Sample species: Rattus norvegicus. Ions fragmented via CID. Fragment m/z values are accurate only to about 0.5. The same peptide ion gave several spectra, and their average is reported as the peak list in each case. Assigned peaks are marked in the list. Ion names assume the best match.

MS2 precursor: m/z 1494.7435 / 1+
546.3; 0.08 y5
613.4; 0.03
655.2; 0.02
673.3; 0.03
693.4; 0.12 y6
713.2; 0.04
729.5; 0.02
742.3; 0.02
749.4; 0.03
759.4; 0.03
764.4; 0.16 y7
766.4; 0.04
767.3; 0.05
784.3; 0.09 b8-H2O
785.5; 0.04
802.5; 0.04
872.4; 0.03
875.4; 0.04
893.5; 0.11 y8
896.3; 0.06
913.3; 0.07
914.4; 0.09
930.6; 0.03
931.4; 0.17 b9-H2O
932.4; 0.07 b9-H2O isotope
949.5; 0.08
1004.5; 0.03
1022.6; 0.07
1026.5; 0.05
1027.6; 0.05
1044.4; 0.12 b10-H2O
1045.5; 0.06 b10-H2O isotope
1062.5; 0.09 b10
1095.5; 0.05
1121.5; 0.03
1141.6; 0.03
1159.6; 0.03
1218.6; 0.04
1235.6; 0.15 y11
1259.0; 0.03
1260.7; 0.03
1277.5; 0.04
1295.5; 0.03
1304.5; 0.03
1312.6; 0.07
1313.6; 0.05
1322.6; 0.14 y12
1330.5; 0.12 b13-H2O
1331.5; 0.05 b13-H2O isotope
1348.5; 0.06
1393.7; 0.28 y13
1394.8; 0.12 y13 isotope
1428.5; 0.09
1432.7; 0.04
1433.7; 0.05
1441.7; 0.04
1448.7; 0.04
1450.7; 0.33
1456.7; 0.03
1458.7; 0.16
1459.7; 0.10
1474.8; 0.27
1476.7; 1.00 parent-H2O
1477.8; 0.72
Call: TASNVEEAFINTAK
Reliability: 0.99
Also possible: none close
PTMs: none
Elemental formula: C64H103N17O24
Backbone bonds with an ion: 8 of 13
Species: Rattus norvegicus